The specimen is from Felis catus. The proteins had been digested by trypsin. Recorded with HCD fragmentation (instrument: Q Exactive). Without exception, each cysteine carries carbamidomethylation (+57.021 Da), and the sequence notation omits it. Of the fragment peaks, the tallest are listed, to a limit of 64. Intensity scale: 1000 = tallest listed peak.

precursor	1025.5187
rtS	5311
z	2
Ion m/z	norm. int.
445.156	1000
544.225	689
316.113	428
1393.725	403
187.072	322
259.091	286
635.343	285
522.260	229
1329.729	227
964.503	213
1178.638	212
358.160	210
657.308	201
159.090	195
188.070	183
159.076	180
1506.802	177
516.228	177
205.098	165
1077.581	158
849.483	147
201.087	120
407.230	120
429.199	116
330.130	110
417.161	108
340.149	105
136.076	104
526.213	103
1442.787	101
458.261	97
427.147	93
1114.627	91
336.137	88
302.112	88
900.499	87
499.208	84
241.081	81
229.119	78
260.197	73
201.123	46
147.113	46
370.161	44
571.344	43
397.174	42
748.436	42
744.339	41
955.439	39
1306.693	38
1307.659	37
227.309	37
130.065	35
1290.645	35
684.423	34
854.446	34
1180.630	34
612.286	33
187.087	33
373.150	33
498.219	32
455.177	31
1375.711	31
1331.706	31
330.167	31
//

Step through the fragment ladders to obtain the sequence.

Precursor m/z = 1025.5187, charge = 2+, neutral mass = 2049.023 Da.

Reading from the C-terminal end, the y series starts at water plus a proton (19.018):
y1 147.113: +128.095 = K
y2 260.197: +113.084 = L/I
y3 407.230: +147.033 = M(+15.99)
y4 522.260: +115.030 = D
y5 635.343: +113.083 = L/I
y7 849.483: +214.140 = a gap that may be L/I + T (this step gives no order)
y8 964.503: +115.020 = D
y9 1077.581: +113.078 = L/I
y10 1178.638: +101.057 = T
y11 1306.693: +128.055 = Q
y12 1393.725: +87.032 = S
y13 1506.802: +113.077 = L/I
From the last y ion up to MH+: 543.23 = unidentified residues

b ions read from the N-terminal end; the starting point is a proton (1.007):
b? 187.072: +186.065 = a gap that may be W, or A + D, or E + G (this step gives no order)
b? 316.113: +129.041 = E
b? 445.156: +129.043 = E
b? 544.225: +99.069 = V
b? 657.308: +113.083 = L/I
b? 744.339: +87.031 = S

That gives [186.065 Da]EEVLSQTLD[214.140 Da]LDM[Oxidation]LK; these steps do not settle the rest. L is written for L/I.

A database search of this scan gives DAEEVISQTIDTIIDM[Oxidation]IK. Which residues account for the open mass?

186.065: DA, 186.064 by calculation
214.140: TI, 214.132 by calculation
Peptide mass: 2049.019 Da (calculated).

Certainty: almost certain
Marked peaks: [(147.11, "y1"), (159.08, "a2"), (187.07, "b2"), (201.09, "int AE"), (201.12, "int IS"), (229.12, "int EV"), (241.08, "int EE-H2O"), (259.09, "int EE"), (260.20, "y2"), (316.11, "b3"), (330.13, "int AEE"), (330.17, "int TID"), (340.15, "int EEV-H2O"), (358.16, "int EEV"), (407.23, "y3"), (417.16, "a4"), (427.15, "b4-H2O"), (429.20, "int AEEV"), (445.16, "b4"), (458.26, "y4-CH4SO"), (516.23, "a5"), (522.26, "y4"), (526.21, "b5-H2O"), (544.23, "b5"), (571.34, "y5-CH4SO"), (635.34, "y5"), (657.31, "b6"), (744.34, "b7"), (849.48, "y7"), (900.50, "y8-CH4SO"), (955.44, "b9-H2O"), (964.50, "y8"), (1077.58, "y9"), (1178.64, "y10"), (1306.69, "y11"), (1329.73, "y12-CH4SO"), (1375.71, "y12-H2O"), (1393.73, "y12"), (1506.80, "y13")]